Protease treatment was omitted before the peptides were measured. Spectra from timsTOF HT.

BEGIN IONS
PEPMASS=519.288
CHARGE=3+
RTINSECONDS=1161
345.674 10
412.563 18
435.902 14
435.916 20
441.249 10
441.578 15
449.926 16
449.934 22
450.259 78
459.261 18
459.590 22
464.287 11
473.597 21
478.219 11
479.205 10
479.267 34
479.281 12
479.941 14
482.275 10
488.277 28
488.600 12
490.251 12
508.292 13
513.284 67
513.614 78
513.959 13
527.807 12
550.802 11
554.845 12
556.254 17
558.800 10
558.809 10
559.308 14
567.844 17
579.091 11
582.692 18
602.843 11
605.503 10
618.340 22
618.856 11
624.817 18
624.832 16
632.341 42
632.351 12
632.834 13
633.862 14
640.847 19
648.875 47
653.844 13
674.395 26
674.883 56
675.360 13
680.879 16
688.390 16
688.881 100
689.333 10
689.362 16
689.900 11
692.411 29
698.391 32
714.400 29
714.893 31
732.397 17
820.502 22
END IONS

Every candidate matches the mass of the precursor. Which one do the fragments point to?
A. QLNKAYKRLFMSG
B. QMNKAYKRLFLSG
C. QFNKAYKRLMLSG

Answer B: QMNKAYKRLFLSG.

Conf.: 99%
Annotation: 692.411 [y6+], 820.502 [y7+], 527.807 [y9++], 648.875 [y11++], 714.400 [y12++], 640.847 [b10++], 674.395 [y6-H2O+], 556.254 [b5-NH3+], 558.800 [b9-NH3++], 632.341 [b10-NH3++], 688.390 [b11-H2O++], 688.881 [b11-NH3++], 732.397 [b12-NH3++], 513.284 [prec-H2O+++], 513.614 [prec-NH3+++]